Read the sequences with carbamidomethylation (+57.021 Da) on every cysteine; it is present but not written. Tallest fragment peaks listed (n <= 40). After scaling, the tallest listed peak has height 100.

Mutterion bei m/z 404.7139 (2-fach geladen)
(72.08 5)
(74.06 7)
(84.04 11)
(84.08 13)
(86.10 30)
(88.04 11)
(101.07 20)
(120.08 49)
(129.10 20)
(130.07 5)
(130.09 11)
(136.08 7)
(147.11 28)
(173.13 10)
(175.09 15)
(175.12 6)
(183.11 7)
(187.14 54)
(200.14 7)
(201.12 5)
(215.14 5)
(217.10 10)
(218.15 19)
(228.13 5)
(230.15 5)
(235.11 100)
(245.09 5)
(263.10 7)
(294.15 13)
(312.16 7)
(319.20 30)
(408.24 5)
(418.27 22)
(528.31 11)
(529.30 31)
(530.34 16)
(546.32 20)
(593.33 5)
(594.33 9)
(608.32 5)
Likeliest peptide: DFQVTAK, 0.99
PTMs: none
Formula: C36H57N9O12
Theoretical neutral mass: 807.4127 Da
Protein match: S15 sporozoite-expressed protein (TGME49_216650, A0A125YPG1)
Location: 311-317
Species: Toxoplasma gondii
Neutral mass: 807.413 Da
Order taken from the database: D1-F2
Interpreted peaks:
imm V 72.08
imm T 74.06
imm Q-NH3 84.04
imm K-NH3 84.08
a1 88.04
imm Q 101.07
imm F 120.08
y1-H2O 129.10
y1-NH3 130.09
y1 147.11
y2-H2O 200.14
y2-NH3 201.12
y2 218.15
int. QV 228.13
a2 235.11
b2-H2O 245.09
b2 263.10
y3 319.20
y4 418.27
y5-H2O 528.31
y5-NH3 529.30
y5 546.32

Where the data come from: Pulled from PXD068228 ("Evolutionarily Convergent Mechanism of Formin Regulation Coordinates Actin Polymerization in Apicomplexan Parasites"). Sample source (organism): Toxoplasma gondii ME49. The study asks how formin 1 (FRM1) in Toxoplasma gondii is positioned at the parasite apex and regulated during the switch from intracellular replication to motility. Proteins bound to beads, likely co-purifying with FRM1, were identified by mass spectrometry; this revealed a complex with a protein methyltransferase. Sample details: strain: ME49; extract: in-gel tryptic digest. The proteins had been digested by trypsin. Instrument for these spectra: Orbitrap Eclipse.